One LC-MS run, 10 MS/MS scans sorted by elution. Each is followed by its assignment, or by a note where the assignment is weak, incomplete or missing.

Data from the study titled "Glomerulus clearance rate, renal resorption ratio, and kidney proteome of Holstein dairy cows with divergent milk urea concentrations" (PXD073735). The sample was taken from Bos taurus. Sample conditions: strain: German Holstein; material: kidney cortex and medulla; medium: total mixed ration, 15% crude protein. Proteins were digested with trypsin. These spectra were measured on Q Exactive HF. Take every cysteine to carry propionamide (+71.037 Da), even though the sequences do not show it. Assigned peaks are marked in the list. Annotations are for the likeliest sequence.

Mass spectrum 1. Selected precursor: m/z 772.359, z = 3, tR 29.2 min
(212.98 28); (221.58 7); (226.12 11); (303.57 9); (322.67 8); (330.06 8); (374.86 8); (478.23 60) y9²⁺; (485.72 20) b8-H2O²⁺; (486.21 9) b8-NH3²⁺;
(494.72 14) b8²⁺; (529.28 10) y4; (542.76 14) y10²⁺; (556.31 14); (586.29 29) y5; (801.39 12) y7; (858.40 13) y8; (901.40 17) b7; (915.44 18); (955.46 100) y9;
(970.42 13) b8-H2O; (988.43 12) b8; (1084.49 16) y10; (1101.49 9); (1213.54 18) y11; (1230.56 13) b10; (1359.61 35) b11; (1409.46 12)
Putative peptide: QREEETQSLEEPGSQGPEQR via the M+1 peak
Assignment confidence: 0.90

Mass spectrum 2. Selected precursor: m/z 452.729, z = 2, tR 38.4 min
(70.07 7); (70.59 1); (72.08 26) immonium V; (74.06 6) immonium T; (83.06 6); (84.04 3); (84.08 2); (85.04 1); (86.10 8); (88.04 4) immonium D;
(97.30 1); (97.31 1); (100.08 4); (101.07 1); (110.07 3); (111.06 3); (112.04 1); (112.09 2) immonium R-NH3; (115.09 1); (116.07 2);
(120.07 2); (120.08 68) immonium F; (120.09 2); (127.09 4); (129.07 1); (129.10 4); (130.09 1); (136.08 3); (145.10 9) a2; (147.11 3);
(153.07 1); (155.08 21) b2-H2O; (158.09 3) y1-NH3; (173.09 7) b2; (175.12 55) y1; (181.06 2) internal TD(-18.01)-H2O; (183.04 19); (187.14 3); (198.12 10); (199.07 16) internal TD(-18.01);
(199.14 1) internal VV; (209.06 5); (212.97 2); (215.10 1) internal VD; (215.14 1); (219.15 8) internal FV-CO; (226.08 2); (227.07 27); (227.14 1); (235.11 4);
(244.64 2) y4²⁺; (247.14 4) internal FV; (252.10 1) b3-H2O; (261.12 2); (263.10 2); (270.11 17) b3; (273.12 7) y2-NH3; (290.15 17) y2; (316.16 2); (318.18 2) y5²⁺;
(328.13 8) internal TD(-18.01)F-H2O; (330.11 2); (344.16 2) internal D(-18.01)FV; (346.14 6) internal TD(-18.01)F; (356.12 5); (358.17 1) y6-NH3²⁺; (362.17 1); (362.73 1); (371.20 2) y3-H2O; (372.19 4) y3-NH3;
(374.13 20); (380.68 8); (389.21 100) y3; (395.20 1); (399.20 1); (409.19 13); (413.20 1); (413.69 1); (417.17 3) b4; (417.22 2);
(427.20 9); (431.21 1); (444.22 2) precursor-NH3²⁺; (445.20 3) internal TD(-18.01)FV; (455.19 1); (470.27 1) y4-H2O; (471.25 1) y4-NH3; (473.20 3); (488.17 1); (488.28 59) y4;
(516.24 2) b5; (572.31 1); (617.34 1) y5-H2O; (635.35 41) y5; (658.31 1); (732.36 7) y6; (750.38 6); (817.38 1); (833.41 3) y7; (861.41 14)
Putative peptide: ATD(-18.01)FVVDR
Assignment confidence: 0.50
Runners-up: AT(-18.01)DFVVDR (confidence 0.40)
Positional isomers that this scan does not fully resolve.

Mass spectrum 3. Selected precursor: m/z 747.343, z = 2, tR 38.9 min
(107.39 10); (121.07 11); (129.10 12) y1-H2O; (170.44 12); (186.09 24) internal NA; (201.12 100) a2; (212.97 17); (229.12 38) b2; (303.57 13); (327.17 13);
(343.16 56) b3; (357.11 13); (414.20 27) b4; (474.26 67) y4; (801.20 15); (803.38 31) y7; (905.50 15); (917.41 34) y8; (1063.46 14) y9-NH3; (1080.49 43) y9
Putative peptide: DINAYNGE(+14.02)EPTEK
Assignment confidence: 0.45
Runners-up: DINAYNGEE(+14.02)PTEK (confidence 0.45)
Positional isomers that this scan does not fully resolve.

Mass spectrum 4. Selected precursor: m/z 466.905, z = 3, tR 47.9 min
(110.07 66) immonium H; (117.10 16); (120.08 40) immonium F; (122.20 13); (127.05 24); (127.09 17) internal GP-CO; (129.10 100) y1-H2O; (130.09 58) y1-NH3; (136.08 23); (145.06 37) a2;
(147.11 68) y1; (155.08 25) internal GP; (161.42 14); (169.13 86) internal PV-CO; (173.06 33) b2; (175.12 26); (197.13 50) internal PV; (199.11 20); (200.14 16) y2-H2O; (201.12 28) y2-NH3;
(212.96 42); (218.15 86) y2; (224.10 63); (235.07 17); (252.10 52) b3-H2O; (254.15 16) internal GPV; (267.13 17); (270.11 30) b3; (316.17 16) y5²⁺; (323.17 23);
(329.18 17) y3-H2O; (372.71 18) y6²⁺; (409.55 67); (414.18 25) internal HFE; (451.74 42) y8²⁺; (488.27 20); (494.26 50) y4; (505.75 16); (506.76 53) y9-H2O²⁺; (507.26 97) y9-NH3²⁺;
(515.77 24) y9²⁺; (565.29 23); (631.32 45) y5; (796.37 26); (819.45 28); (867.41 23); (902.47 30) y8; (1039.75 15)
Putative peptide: DGPVQGTIHFEAK
Assignment confidence: 0.99

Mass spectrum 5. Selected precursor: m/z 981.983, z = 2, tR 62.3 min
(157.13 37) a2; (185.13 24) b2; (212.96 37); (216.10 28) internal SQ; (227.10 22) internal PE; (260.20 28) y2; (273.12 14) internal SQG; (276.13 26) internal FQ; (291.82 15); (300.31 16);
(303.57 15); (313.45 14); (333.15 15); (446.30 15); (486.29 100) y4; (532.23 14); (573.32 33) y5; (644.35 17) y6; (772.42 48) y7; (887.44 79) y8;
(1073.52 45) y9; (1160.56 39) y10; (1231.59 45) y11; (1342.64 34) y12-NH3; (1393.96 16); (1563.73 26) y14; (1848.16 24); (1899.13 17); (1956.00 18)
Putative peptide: ALSQGFQASWN(+0.98)QASPEIK
Assignment confidence: 0.95

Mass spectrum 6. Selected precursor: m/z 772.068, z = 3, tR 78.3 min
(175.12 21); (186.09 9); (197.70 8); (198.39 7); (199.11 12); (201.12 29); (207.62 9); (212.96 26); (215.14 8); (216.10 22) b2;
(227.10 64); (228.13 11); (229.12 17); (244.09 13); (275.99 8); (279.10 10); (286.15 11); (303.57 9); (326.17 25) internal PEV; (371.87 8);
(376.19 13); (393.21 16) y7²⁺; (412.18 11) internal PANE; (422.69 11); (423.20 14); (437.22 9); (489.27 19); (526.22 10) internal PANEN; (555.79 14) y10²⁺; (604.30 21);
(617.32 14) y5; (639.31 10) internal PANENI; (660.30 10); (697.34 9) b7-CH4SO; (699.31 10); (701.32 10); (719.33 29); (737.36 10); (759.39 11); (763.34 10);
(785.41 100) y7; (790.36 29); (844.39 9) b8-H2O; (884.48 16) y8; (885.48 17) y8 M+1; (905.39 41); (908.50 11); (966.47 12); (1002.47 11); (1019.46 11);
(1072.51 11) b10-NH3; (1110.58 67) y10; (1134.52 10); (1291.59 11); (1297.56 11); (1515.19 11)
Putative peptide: TNLDGM(+15.99)ITVQLPEVPANENIK via the M+2 peak
Assignment confidence: 0.90

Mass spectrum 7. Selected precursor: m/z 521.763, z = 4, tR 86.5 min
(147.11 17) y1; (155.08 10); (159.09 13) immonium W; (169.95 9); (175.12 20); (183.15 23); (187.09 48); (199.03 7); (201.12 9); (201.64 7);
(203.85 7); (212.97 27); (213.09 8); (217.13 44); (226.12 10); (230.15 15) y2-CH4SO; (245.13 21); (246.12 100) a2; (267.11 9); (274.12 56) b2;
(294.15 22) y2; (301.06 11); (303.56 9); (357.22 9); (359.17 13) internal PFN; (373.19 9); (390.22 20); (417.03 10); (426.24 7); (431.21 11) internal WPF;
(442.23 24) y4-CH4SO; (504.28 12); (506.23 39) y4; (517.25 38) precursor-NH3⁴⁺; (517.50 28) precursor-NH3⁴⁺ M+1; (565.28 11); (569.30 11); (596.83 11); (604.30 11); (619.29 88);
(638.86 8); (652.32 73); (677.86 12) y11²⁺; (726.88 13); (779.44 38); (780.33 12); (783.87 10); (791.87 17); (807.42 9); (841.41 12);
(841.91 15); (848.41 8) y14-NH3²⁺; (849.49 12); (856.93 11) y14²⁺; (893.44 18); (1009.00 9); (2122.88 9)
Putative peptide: SWPFNPHEIKDLLPDM(+15.99)K via the M+1 peak
Assignment confidence: 0.85
Runners-up: another sequence or form (confidence 0.15)

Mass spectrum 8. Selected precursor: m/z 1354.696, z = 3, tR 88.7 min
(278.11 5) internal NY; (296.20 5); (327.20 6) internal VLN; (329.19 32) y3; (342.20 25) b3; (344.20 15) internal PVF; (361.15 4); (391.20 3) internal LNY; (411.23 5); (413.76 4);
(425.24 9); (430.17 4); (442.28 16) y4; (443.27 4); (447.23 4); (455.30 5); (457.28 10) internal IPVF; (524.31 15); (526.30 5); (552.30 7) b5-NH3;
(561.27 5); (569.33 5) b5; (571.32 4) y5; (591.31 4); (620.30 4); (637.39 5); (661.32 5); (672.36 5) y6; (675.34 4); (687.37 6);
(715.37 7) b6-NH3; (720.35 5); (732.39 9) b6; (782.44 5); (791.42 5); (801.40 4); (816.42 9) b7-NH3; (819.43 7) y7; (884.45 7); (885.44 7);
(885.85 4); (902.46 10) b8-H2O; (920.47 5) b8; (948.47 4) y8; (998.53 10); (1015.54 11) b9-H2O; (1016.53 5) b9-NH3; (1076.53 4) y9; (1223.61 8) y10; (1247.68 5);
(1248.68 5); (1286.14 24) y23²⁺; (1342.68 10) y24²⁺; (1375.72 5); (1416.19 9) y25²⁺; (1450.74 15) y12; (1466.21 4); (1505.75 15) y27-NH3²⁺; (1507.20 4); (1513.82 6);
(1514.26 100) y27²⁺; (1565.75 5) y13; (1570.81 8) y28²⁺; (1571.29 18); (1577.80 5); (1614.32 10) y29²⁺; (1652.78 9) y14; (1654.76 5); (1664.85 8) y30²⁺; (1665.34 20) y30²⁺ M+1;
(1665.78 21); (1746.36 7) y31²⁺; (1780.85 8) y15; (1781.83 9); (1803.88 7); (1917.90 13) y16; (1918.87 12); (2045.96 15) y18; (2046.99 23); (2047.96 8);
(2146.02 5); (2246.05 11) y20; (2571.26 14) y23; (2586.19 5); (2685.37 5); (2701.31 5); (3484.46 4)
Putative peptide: LEVLNYTSIPVFLPEVTVGAHQSDQVFQEFTELPGR via the M+2 peak
Assignment confidence: 0.99

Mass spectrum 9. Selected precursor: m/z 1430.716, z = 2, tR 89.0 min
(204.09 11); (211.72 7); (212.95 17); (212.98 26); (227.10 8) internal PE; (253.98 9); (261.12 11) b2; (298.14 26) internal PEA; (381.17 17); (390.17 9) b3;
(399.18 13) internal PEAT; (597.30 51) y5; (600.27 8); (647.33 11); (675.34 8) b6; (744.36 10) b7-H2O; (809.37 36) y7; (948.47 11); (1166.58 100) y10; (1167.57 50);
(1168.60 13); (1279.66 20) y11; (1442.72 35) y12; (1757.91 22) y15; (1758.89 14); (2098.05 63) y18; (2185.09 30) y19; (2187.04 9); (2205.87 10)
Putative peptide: YPEATLSPGWTTLYLPLFPDGTYTR via the M+1 peak
Assignment confidence: 0.90

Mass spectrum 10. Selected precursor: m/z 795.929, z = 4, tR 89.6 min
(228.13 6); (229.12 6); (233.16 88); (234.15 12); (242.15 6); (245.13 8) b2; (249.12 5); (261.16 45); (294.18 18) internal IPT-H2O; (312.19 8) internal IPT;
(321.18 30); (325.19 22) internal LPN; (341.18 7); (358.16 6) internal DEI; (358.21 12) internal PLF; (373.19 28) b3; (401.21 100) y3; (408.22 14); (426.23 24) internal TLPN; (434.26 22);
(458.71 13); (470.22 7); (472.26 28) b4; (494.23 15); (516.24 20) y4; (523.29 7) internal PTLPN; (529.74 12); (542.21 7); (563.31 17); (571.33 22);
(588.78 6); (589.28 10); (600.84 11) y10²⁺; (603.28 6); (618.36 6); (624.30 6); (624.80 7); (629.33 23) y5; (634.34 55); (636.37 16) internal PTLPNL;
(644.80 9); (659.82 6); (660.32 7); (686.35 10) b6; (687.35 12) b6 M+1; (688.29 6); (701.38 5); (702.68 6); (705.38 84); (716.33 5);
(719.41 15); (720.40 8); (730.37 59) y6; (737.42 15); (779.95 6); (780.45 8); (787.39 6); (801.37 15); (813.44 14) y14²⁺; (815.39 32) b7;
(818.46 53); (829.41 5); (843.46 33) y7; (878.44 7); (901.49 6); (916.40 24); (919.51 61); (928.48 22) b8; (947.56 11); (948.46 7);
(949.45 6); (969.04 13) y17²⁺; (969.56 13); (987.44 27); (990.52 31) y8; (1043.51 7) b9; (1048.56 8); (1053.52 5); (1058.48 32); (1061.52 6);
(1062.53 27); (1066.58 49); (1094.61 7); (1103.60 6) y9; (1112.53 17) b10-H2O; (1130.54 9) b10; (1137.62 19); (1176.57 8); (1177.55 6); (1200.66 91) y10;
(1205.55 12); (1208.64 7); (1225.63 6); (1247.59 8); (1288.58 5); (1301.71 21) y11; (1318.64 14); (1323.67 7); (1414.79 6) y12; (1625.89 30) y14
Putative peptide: MIQVVDEIDSIPTLPNLTPLFITIDPER via the M+1 peak
Assignment confidence: 0.99